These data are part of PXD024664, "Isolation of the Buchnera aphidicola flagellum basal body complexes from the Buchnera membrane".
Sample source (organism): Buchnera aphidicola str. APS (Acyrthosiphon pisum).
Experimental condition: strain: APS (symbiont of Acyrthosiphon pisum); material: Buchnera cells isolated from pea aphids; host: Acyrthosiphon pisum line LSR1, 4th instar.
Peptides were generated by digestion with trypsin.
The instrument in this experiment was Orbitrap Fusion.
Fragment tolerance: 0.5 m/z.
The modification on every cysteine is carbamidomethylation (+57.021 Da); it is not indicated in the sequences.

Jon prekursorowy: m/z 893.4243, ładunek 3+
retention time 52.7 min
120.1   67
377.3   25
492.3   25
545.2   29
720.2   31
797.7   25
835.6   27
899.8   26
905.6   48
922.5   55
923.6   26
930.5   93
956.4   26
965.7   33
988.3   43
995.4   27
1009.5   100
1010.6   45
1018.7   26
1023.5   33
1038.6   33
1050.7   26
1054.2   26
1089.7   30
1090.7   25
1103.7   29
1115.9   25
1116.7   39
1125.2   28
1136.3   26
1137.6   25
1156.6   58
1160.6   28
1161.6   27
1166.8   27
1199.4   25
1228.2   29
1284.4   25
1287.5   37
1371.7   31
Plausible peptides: {"TALAQYQELAAFSQFSSDLDDTTR": "high, 99%"}
Modified residues: none; Elemental formula: C116H176N30O43; Explained intensity: 44%; Bond coverage: 10 of 23; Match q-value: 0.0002
Assigned peaks: 377.3 (y3), 492.3 (y4), 922.5 (y8), 1009.5 (y9), 1156.6 (y10), 1371.7 (y12), 905.6 (b8), 1018.7 (b9), 1089.7 (b10), 1160.6 (b11), 835.6 (b15^2 or y7), 120.1 (immonium F), 923.6 (y8+i), 1010.6 (y9+i), 1090.7 (b10+i)